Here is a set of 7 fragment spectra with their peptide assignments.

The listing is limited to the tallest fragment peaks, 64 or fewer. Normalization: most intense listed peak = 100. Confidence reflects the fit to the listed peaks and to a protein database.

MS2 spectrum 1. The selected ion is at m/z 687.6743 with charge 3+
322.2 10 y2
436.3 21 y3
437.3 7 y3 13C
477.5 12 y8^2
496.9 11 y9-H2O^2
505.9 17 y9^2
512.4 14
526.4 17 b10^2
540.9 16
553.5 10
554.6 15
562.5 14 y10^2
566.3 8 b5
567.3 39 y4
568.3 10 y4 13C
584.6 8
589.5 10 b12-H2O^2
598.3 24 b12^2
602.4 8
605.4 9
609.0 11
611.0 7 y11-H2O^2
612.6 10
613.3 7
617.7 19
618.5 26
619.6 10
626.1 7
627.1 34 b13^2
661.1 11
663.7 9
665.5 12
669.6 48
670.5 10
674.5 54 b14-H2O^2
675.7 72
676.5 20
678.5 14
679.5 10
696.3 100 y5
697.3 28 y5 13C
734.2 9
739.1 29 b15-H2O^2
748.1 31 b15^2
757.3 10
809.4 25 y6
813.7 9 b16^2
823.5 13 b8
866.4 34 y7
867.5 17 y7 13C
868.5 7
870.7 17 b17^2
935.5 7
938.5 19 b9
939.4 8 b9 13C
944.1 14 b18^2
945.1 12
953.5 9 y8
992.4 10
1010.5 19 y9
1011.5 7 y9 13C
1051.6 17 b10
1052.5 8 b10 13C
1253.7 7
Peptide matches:
  TDHVLSGIDLGSGIEMNFR (confidence 99%)
Theoretical neutral mass: 2059.9997 Da; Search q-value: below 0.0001

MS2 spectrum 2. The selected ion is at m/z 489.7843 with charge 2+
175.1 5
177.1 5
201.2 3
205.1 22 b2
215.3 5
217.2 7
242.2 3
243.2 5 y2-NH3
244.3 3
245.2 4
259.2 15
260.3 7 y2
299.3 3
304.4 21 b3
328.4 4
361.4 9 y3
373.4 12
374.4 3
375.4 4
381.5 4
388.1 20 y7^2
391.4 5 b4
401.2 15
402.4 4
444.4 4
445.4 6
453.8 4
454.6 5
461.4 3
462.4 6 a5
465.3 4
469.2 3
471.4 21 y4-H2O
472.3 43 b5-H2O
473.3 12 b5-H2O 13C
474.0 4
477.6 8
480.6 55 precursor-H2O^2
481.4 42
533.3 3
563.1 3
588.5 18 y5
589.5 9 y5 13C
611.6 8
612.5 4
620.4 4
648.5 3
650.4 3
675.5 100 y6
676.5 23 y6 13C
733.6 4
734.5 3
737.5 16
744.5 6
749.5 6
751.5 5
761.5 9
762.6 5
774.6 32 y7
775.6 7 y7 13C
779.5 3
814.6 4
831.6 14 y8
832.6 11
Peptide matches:
  FGVSVQTIK (confidence 99%)
Theoretical neutral mass: 977.5546 Da; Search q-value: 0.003

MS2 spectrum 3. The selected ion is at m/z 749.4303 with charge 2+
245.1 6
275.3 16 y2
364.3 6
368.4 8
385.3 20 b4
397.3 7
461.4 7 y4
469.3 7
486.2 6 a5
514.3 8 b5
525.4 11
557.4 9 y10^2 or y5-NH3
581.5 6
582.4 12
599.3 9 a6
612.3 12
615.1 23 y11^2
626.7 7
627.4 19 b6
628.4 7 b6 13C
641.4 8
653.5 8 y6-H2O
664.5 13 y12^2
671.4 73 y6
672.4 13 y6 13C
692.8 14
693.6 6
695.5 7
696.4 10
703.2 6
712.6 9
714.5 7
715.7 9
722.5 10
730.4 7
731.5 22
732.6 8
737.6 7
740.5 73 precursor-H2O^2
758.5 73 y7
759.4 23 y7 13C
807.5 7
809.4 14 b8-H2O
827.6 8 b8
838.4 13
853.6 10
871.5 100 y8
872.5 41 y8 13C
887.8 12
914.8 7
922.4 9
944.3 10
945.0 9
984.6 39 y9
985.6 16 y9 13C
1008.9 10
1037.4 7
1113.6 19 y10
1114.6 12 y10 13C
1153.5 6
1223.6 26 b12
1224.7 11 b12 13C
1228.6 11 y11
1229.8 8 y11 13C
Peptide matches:
  LGVDEILSPLADKK (confidence 99%)
Theoretical neutral mass: 1496.8450 Da; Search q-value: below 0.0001

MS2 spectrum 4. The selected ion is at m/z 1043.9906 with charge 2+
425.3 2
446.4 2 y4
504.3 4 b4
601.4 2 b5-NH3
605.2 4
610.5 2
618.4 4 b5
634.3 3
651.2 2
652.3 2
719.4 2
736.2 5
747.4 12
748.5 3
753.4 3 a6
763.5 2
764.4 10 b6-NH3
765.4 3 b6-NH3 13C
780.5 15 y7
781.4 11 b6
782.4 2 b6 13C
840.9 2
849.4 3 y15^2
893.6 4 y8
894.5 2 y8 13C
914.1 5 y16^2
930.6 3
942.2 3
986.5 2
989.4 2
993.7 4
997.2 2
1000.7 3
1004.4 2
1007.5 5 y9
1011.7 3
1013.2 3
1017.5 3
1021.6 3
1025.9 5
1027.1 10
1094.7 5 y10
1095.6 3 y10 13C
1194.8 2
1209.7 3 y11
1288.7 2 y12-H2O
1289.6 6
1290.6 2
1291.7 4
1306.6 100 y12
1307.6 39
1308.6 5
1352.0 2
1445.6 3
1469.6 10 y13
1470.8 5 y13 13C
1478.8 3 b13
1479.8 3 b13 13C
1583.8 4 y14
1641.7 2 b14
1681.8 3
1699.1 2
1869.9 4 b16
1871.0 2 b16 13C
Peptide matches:
  FLENNYPDSNIGNYLDAK (confidence 99%)
Theoretical neutral mass: 2085.9643 Da; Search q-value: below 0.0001

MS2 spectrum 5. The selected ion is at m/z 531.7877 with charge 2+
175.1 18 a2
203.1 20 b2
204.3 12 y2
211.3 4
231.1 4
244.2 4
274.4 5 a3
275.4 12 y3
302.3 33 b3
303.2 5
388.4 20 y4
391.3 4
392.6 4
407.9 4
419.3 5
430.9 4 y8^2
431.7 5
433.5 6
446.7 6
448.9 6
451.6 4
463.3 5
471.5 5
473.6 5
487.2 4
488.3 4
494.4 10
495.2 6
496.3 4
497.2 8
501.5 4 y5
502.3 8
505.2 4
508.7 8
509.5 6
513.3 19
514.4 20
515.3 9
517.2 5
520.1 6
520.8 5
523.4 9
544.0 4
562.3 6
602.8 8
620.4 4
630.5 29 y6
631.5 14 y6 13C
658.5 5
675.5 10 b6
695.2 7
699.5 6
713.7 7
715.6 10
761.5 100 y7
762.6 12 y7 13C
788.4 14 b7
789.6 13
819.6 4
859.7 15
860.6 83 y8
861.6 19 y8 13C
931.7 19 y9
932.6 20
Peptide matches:
  MAVMEILAGK (confidence 99%)
Theoretical neutral mass: 1061.5613 Da; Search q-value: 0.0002

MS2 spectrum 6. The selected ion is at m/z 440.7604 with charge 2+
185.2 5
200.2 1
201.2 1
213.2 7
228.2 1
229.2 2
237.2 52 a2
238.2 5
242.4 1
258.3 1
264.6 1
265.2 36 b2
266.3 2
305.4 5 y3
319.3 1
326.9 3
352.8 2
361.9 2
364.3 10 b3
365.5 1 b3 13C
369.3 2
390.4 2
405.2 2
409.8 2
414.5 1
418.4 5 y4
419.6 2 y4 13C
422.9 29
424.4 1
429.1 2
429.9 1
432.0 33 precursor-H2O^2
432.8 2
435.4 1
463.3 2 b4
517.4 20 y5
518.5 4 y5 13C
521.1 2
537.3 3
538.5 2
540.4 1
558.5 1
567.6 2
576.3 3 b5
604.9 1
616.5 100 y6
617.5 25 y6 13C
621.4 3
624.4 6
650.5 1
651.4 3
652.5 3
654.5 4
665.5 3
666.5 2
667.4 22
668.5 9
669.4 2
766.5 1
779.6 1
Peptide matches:
  TYVVLGTK (confidence 98%)
Theoretical neutral mass: 879.5066 Da; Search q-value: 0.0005

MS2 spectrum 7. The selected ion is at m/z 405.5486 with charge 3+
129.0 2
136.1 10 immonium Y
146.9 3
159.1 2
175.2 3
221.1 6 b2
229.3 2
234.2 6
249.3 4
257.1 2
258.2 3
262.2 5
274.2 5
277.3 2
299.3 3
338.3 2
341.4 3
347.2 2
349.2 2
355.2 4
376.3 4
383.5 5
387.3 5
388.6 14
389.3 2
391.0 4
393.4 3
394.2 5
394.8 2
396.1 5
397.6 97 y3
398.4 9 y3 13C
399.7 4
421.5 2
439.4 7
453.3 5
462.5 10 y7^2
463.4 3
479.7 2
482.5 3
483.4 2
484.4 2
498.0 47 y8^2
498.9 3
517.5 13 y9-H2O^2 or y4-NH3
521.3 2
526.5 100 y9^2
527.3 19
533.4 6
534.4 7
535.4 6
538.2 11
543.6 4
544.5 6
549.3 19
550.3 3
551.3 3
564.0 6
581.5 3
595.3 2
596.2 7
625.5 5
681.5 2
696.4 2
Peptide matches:
  YGAEIFHHLK (confidence 99%)
Theoretical neutral mass: 1213.6244 Da; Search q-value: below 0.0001

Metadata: Organisms in this study: Bathymodiolus thermophilus and Bathymodiolus azoricus. Conditions of this sample: material: gill tissue. Cleaved with trypsin. Fragments were measured at unit resolution, so match them within 0.5 m/z.